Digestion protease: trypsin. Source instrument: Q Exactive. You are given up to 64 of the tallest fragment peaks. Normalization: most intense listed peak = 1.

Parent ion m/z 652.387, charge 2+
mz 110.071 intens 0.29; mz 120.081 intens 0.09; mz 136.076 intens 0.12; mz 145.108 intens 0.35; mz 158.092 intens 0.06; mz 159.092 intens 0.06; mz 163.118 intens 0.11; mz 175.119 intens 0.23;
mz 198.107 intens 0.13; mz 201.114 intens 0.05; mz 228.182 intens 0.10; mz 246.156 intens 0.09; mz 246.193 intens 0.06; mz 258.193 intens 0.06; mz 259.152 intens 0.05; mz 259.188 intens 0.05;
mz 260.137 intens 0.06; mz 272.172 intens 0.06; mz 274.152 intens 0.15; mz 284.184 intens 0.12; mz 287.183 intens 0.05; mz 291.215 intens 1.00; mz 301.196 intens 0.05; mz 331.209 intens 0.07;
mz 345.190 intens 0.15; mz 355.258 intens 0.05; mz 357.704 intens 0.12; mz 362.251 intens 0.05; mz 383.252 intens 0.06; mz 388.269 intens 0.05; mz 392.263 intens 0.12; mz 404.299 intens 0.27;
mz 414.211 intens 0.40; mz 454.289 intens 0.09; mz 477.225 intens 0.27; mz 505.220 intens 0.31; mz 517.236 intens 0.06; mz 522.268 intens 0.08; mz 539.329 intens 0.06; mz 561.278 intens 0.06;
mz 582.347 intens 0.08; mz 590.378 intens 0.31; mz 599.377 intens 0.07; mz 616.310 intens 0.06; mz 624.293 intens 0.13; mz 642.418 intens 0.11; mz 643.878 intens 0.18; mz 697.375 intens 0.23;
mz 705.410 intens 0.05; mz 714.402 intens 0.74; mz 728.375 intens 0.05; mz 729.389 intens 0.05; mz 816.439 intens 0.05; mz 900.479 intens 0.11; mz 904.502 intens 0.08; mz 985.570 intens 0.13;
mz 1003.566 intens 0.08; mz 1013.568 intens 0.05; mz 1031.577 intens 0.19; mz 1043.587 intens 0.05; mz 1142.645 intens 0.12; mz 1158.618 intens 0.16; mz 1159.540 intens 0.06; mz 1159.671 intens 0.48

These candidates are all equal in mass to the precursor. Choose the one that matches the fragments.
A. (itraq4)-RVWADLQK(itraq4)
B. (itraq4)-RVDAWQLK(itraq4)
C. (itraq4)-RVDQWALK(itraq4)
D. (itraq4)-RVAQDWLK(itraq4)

D, i.e. (itraq4)-RVAQDWLK(itraq4).

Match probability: 99%
Fragment annotation:
145.108  cleaved tag
159.092  imm W
291.215  y1
357.704  b5++
383.252  b2-NH3
404.299  y2
454.289  b3-NH3
582.347  b4-NH3
590.378  y3
599.377  b4
643.878  parent-NH3++
697.375  b5-NH3
705.410  y4
714.402  b5
816.439  y5-NH3
900.479  b6
904.502  y6
985.570  a7
1003.566  y7
1013.568  b7